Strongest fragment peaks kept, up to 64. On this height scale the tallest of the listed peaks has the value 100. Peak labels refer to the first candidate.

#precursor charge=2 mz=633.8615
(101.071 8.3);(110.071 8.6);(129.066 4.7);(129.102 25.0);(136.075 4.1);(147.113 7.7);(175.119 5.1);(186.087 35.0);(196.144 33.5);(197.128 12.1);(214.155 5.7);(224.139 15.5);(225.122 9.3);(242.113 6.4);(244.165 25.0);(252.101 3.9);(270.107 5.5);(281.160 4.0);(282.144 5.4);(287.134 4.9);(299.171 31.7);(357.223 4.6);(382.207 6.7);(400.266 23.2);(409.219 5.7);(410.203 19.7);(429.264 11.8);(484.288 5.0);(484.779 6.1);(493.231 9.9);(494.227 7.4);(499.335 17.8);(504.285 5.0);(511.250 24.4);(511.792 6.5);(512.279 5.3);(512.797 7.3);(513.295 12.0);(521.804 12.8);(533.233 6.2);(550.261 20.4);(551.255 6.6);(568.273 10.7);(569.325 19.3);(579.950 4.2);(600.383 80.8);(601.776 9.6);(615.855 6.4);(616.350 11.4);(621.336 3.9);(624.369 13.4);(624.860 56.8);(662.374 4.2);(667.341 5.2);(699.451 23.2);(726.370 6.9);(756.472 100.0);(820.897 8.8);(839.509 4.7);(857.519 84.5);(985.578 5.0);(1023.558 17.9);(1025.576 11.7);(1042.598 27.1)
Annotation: y1 147.113 | y2 244.165 | y3 400.266 | y4 499.335 | y5 600.383 | y6 699.451 | y7 756.472 | y8 857.519 | y8²⁺ 429.264 | y9 985.578 | y10 1042.598 | y10²⁺ 521.804 | b2 225.122 | b3 282.144 | b4 410.203 | b5 511.250 | b6 568.273 | b7 667.341 | b10 1023.558 | b10²⁺ 512.279 | y1-H2O 129.102 | y8-H2O 839.509 | y9-H2O²⁺ 484.288 | y9-NH3²⁺ 484.779 | y10-NH3 1025.576 | y10-H2O²⁺ 512.797 | y10-NH3²⁺ 513.295 | b5-NH3 494.227 | b6-H2O 550.261 | a2 197.128 | a4 382.207 | precursor-H2O²⁺ 624.860 | int(GQ) 186.087 | int(GQT) 287.134 | int(IGQ) 299.171 | int(TVR) 357.223 | Q immonium 101.071
Likeliest peptide: [Gln->pyro-Glu]-QIGQTGVTVRPK 99%
PTMs: cyclisation to pyroglutamate on the N-terminus; Monoisotopic mass: 1265.7092 Da; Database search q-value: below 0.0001; Precursor neutral mass: 1265.708 Da; Order not fixed by the main ion series: Q1-I2

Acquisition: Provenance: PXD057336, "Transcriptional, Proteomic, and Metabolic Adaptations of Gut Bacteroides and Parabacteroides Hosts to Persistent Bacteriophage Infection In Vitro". Peptides were produced with trypsin as the protease. Which instrument and fragmentation? Orbitrap Exploris 480 and HCD.